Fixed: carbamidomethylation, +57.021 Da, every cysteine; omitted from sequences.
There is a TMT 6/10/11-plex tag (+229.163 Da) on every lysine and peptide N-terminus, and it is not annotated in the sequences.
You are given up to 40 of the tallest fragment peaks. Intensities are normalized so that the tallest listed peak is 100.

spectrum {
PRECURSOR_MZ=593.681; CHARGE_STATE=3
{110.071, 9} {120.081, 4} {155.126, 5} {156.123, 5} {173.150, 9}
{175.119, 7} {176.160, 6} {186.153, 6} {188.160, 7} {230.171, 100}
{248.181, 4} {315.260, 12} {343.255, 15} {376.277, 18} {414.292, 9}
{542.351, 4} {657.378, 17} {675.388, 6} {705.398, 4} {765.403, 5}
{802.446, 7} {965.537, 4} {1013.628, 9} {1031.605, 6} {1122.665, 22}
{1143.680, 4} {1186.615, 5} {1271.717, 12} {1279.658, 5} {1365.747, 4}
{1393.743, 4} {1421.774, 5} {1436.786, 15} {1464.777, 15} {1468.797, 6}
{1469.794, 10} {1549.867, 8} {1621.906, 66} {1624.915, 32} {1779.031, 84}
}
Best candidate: LAQDKEEMK
Conf.: near certain
Elemental formula: C69[13C]12H138N15[15N]3O23S | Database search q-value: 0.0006 | Protein match: Golgin subfamily A member 2 (GOLGA2, Q08379) | Residues: 871-879 | Organism: Homo sapiens | Order taken from the database: E7-M8
Ion assignments:
230.171  whole tag
315.260  a1
343.255  b1
376.277  y1
414.292  b2
542.351  b3
657.378  b4
765.403  y4
1122.665  y5
1143.680  b6
1365.747  y7
1436.786  y8
1779.031  precursor

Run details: The sample material stems from Homo sapiens. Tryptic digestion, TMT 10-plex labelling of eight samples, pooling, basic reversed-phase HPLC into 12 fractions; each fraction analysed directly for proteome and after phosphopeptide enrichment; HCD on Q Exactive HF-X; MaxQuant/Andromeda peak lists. The sample: strain: iPSC line with NKX2-1 GFP and SFTPC tdTomato reporters; material: iPSC-derived alveolar epithelial type 2 cells; genotype: doxycycline-inducible KRAS G12D in AAVS1; extract: whole proteome; tmt mix: doxycycline vs vehicle. The enzyme used for digestion was trypsin. MS instrument: Q Exactive HF-X. These are deconvoluted peaks, so an ion of higher charge, the precursor included, can appear at its 1+ m/z.